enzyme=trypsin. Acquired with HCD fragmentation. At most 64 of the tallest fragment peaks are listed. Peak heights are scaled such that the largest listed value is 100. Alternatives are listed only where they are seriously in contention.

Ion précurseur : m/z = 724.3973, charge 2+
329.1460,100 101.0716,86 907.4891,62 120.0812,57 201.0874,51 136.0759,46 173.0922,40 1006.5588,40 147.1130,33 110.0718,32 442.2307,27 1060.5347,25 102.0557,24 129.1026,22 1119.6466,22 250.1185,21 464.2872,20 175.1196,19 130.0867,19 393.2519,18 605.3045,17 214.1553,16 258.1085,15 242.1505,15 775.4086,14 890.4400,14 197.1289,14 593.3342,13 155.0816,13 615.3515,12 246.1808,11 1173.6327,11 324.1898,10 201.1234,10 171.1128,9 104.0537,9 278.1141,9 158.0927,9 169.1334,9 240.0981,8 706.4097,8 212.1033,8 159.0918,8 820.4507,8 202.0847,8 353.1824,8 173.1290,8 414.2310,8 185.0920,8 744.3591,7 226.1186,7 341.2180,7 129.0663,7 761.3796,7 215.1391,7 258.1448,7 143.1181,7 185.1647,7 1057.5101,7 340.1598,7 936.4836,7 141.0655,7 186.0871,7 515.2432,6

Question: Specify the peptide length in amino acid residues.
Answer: 13 amino acid residues.

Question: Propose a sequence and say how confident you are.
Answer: AEQLVSNLEAFVK
Estimated confidence: 99%
Could also be: none

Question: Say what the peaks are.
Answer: 147.1130 y1; 246.1808 y2; 393.2519 y3; 464.2872 y4; 593.3342 y5; 706.4097 y6; 820.4507 y7; 907.4891 y8; 1006.5588 y9; 1119.6466 y10; 201.0874 b2; 329.1460 b3; 442.2307 b4; 129.1026 y1-H2O; 130.0867 y1-NH3; 615.3515 y11-H2O(2+); 173.0922 a2; 202.0847 int SN; 214.1553 int QL-CO; 240.0981 int EQ-H2O; 242.1505 int QL; 258.1085 int EQ; 341.2180 int QLV; 101.0716 Imm-Q; 102.0557 Imm-E; 120.0812 Imm-F

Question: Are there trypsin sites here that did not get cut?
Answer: None.

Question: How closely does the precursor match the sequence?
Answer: +5.7 ppm, based on a calculated m/z of 724.3932.

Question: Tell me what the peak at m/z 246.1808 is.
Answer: m/z 246.1808 is due to y2, that is, the last 2 residues (VK), charge 1+.

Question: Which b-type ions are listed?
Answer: b2, b3 and b4.